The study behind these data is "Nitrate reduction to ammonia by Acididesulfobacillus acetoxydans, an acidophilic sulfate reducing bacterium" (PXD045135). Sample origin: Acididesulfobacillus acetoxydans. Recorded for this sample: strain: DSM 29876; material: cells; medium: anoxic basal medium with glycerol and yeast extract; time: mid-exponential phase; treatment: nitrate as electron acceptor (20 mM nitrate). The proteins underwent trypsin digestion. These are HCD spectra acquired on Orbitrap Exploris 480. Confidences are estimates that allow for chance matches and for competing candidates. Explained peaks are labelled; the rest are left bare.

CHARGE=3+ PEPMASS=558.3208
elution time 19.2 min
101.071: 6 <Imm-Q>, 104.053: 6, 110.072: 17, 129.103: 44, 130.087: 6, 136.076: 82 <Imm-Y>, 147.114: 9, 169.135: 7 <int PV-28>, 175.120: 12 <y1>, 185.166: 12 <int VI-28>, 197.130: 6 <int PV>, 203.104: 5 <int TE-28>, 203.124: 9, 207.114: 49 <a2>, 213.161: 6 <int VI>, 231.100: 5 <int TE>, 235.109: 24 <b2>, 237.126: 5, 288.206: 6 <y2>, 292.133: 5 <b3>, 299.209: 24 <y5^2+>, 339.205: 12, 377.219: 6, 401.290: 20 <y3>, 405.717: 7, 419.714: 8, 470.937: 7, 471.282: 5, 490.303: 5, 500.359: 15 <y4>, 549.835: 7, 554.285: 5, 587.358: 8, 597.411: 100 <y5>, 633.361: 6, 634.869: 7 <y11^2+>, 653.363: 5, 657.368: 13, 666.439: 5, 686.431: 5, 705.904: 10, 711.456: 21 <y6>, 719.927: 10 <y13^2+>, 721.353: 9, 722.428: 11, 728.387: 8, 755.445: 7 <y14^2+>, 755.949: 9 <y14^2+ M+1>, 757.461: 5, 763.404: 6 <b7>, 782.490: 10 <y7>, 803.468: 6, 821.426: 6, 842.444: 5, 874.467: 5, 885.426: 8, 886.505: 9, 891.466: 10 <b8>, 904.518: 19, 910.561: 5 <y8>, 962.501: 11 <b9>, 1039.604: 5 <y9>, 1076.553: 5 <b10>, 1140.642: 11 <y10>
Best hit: YAGLKTEQANPVILR (secure)
Calculated mass: 1671.9308 Da; Error: +5.8 ppm; Explained intensity: 62%; Backbone bonds with an ion: 14 of 14; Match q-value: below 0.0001; Protein: Isoleucine--tRNA ligase (ileS, A0A8S0W560); Location: 361-375; Species: Acididesulfobacillus acetoxydans; Residues the ladder does not order: none